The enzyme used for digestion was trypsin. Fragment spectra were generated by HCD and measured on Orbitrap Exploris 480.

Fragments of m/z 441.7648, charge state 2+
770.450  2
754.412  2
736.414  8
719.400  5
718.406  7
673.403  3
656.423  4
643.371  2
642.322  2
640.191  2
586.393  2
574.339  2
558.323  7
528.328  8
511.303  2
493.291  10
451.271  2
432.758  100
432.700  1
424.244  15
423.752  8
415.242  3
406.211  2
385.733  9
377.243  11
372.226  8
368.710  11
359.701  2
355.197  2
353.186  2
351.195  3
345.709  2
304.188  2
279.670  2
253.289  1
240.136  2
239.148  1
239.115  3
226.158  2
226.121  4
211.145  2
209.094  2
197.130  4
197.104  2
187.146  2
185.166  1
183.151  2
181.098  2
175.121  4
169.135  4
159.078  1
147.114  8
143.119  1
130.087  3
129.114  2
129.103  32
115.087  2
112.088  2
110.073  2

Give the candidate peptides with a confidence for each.
* EPKRPQK, 98%

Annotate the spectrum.
112.09	Imm-R-NH3
129.10	y(1)-H2O
129.11	Imm-R
130.09	y(1)-NH3
147.11	y(1)
209.09	b(2)-H2O
226.12	int. PQ
226.16	int. PK
355.20	b(3)
359.70	b(6)-H2O²⁺
368.71	b(6)²⁺
372.23	y(3)
377.24	y(6)²⁺
432.76	parent-H2O²⁺
493.29	b(4)-H2O
511.30	b(4)
528.33	y(4)
656.42	y(5)
718.41	b(6)-H2O
736.41	b(6)

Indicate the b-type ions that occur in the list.
b3, b4 and b6.